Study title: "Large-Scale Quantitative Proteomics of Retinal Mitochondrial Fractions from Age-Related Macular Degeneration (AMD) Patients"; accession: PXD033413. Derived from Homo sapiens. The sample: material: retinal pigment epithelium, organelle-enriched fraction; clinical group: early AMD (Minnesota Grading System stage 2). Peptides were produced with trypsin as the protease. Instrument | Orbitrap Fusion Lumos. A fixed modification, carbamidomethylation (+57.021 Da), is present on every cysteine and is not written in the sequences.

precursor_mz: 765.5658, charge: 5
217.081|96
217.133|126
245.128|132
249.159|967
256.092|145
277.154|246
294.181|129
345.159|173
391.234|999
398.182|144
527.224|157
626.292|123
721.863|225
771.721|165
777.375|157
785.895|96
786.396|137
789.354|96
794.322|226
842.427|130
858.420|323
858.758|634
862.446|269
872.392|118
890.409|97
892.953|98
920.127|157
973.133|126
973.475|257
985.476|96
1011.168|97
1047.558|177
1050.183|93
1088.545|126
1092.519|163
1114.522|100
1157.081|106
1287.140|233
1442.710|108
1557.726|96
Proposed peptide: IYGSEEDLCALPYHEVYTIQGNSHGKPCTIPFK, fairly high, 90%
Modifications: only the fixed ones | Share of listed intensity explained: 86% | Bond coverage: 14 of 32 | Source protein: C-type mannose receptor 2 (MRC2, Q9UBG0) | Position in protein: 160-192 | Taxon: Homo sapiens | Residues the ladder does not order: I1-Y2, G3-D7, C9-L11, P12-Y13, E15-Y17, G21-H24, G25-K26, P27-I30, F32-K33
Peak identities:
m/z 294.181: y2
m/z 391.234: y3
m/z 862.446: y7
m/z 1047.558: y9
m/z 1442.710: y13
m/z 721.863: y13++
m/z 785.895: y14++
m/z 842.427: y15++
m/z 892.953: y16++
m/z 1088.545: y19++
m/z 1157.081: y20++
m/z 771.721: y20+++
m/z 1287.140: y22++
m/z 858.420: y22+++
m/z 973.133: y25+++
m/z 277.154: b2
m/z 794.322: b7
m/z 777.375: y14-NH3++
m/z 249.159: a2
m/z 217.081: int SE
m/z 217.133: int PF-CO
m/z 245.128: int PF
m/z 345.159: int LCA
m/z 398.182: int PYH
m/z 527.224: int PYHE
m/z 626.292: int PYHEV
m/z 789.354: int PYHEVY
m/z 786.396: y14++ isotope
m/z 858.758: y22+++ isotope
m/z 973.475: y25+++ isotope